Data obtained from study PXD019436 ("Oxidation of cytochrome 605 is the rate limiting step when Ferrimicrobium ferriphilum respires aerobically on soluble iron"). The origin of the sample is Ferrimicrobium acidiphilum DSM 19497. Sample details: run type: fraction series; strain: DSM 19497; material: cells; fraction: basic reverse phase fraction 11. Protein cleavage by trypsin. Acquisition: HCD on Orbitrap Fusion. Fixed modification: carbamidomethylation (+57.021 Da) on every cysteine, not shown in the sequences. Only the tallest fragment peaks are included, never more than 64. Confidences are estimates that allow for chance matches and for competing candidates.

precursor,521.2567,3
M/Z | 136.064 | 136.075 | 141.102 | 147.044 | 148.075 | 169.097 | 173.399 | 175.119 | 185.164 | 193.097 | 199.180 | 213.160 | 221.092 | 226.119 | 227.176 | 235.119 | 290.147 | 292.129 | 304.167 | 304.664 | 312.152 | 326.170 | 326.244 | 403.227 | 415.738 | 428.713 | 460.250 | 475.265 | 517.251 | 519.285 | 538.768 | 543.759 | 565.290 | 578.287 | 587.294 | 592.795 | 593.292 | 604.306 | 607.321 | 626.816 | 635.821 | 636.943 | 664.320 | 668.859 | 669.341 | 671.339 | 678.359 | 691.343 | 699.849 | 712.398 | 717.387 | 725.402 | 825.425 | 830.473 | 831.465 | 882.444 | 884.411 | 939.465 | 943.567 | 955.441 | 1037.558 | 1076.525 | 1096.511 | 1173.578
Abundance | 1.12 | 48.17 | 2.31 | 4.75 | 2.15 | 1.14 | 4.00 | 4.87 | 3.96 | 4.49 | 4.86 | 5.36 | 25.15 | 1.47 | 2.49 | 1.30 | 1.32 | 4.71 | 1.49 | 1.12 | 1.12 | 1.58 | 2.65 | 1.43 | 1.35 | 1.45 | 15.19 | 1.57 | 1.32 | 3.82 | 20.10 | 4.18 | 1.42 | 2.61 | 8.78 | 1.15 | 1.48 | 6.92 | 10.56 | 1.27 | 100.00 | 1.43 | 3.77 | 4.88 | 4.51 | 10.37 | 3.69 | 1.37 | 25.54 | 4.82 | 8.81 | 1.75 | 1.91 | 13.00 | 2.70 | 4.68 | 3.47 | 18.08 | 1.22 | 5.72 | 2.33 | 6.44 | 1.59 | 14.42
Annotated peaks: [(175.119, "y1 +R"), (290.147, "y2 +D"), (403.227, "y3 +I"), (460.250, "y4 +G"), (607.321, "y5 +F"), (304.167, "y5²⁺"), (678.359, "y6 +A"), (825.425, "y7 +F"), (882.444, "y8 +G"), (939.465, "y9 +G"), (1076.525, "y10 +H"), (538.768, "y10²⁺"), (1173.578, "y11 +P"), (587.294, "y11²⁺"), (635.821, "y12²⁺ +P"), (671.339, "y13²⁺ +A"), (699.849, "y14²⁺ +G"), (221.092, "b2 +YG"), (292.129, "b3 +A"), (312.152, "b6²⁺ +PPH"), (884.411, "b9 +GGF"), (955.441, "b10 +A"), (578.287, "y11-H2O²⁺"), (626.816, "y12-H2O²⁺"), (691.343, "y14-NH3²⁺"), (193.097, "a2"), (141.102, "internal-AP-CO"), (169.097, "internal-AP"), (226.119, "internal-GAP"), (235.119, "internal-PH"), (136.075, "immonium Y")]
Putative peptide: YGAPPHGGFAFGIDR (prob. 99%)
Modified residues: none
From protein: Aspartate--tRNA(Asp/Asn) ligase (aspS, A0A0D8FR63)
Observed mass: 1560.748 Da